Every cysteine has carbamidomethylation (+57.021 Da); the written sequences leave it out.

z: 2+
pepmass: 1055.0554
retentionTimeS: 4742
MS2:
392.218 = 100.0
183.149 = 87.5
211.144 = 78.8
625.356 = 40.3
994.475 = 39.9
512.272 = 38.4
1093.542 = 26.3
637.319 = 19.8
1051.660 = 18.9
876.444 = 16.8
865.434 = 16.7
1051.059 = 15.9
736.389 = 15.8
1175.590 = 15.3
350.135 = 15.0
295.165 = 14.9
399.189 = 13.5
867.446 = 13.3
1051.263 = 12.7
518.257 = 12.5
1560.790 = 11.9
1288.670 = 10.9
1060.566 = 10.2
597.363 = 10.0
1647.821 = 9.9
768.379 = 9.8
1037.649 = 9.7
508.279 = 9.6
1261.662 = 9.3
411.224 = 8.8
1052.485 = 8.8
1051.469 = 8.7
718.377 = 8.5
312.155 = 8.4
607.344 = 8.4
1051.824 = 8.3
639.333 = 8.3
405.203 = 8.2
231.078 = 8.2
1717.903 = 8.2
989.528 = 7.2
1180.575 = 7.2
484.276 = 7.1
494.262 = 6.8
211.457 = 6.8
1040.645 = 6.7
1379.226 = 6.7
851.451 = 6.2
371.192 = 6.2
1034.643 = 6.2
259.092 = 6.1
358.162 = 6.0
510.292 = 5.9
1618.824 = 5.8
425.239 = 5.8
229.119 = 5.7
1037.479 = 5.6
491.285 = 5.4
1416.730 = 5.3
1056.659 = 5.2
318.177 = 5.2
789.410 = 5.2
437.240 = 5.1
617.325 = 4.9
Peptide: SPDVLIPEPLAEVEEVPIY (0.90)
Modified residues: none
Elemental formula: C98H153N19O32
Share of listed intensity explained: 38%
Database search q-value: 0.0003
Protein: Sll0556 protein (sll0556, Q55388)
Position in protein: 613-631
Taxon: Synechocystis sp.
Precursor neutral mass: 2108.096 Da
Stretches of unproven order: S1-V4, P7-E8, P9-E12, V13-E15, I18-Y19
What each peak is: 295.165 is y2 | 312.155 is internal PDV | 358.162 is internal EVE | 371.192 is a4 | 392.218 is y3 | 399.189 is b4 | 411.224 is internal EPLA | 425.239 is internal PDVL | 437.240 is internal IPEP | 484.276 is a5 | 491.285 is y4 | 494.262 is b5-H2O | 508.279 is internal PEPLA | 510.292 is internal PLAEV | 512.272 is b5 | 597.363 is a6 | 607.344 is b6-H2O | 625.356 is b6 | 637.319 is internal PEPLAE | 639.333 is internal PLAEVE | 851.451 is b8 | 1261.662 is b12 | 1618.824 is b15 | 1717.903 is b16

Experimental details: Derived from Synechocystis sp. PCC 6803 substr. GT-I. Sample details: strain: PCC 6803 substrain GT-I; material: cells; medium: BG-11; setting: turbidostat photobioreactor, artificial day-night light regime, 7% CO2. Protease for the digest: trypsin. Which instrument and fragmentation? Q Exactive HF and HCD.